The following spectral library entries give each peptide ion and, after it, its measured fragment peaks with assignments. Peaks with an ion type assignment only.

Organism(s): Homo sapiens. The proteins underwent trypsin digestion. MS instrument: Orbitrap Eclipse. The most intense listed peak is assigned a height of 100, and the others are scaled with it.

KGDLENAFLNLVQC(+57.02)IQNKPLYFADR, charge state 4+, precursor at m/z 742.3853
175.119 14 <y1>
228.134 16 <internal-LN>
361.183 14 <y3>
364.682 8 <b7++>
438.216 8 <b8++>
494.758 11 <b9++>
508.252 8 <y4>
551.780 27 <b10++>
584.634 9 <y14+++>
584.969 12 <y14+++ isotope>
608.322 45 <b11++>
617.320 8 <y10-H2O++>
657.319 15 <b6>
657.857 12 <b12++>
671.315 16 <y5>
682.870 15 <y11++>
698.037 7 <y17+++>
728.357 59 <b7>
737.883 7 <p-H2O++++>
762.885 40 <y12++>
801.901 10 <b14++>
817.908 15 <y13-H2O++>
818.402 61 <y13-NH3++>
826.913 100 <y13++>
875.424 67 <b8>
876.445 98 <y14++>
881.450 64 <y7>
932.990 22 <y15++>
988.510 37 <b9>
990.011 56 <y16++>
1009.548 8 <y8>
1038.039 10 <y17-NH3++>
1046.551 15 <y17++>
1085.524 10 <b10-NH3>
1102.552 58 <b10>
1123.589 10 <y9>
1215.634 19 <b11>
1251.647 16 <y10>
1314.707 7 <b12>
Certainty: 0.99